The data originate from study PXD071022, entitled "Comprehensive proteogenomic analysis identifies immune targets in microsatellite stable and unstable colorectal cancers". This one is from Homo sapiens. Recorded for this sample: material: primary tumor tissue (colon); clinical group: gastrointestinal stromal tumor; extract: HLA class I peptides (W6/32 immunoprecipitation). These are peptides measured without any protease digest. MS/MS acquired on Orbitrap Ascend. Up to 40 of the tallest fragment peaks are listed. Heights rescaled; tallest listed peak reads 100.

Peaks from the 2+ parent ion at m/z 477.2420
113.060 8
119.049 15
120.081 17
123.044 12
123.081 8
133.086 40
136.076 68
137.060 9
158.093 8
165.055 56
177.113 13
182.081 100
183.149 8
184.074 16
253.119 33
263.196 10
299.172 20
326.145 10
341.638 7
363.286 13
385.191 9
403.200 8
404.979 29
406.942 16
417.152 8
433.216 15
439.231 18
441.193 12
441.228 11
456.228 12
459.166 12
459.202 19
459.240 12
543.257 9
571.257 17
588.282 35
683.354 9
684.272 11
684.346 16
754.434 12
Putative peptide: NALSAMLAY (secure)
PTMs: none | Molecular formula: C42H68N10O13S | Error: +0.7 ppm | Bond coverage: 4 of 8 | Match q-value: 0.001 | Protein: Zinc transporter ZIP6 (SLC39A6, Q13433) | Species: Homo sapiens | Measured neutral mass: 952.469 Da | Stretches of unproven order: N1-L3, S4-M6
Fragment matches: 136.08 immonium Y; 158.09 a2; 182.08 y1; 253.12 y2; 299.17 b3; 403.20 internal-LSAM; 439.23 b5-H2O; 571.26 b6-NH3; 588.28 b6; 683.35 b7-H2O; 684.35 b7-NH3